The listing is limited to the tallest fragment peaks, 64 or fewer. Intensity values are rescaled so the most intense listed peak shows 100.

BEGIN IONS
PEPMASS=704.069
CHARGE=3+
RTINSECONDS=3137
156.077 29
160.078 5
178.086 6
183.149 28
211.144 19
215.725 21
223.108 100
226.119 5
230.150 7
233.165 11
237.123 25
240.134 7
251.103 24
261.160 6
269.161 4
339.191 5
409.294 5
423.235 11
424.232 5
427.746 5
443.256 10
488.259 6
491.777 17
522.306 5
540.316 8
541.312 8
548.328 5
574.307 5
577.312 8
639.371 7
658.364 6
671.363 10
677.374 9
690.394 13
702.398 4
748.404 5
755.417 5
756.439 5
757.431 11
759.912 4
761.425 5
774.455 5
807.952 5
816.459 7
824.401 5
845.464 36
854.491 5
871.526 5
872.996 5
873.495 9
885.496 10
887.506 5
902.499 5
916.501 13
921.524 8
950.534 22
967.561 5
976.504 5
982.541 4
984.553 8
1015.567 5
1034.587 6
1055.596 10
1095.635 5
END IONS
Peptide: LPPPGHVGLVQVAPAHGTLLH
ID confidence: high
Lower-ranked matches: nothing close
Chemical formula: C98H156N28O24; Calculated mass: 2109.1847 Da; Bond coverage: 11 of 20; Taxon: Hermetia illucens; Residues whose order the peaks leave open: L1-P2, P3-H6, V7-G8, L9-Q11, G17-L19
Labelled peaks: y(1) 156.077; y(2) 269.161; y(5) 540.316; y(6) 677.374; y(6) 2+ 339.191; y(7) 748.404; y(8) 845.464; y(8) 2+ 423.235; y(9) 916.501; y(10) 1015.567; y(15) 2+ 756.439; y(19) 2+ 950.534; b(2) 211.144; b(8) 755.417; b(11) 1095.635; b(19) 2+ 921.524; y(5)-H2O 522.306; y(16)-NH3 2+ 816.459; a(2) 183.149; p 2+ 1055.596; int APA 240.134; int PPGHV 488.259; int PAHGTL 577.312

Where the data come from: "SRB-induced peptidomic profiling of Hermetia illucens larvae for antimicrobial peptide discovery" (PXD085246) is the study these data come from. Species: Hermetia illucens. Sample details: material: whole larvae; time: fifth-instar larvae, 24 h after challenge; treatment: untreated control; extract: 8 M urea lysate, ultrafiltration filtrate (peptides). Enzyme: none (no digestion step). Measured on Q Exactive HF-X (HCD).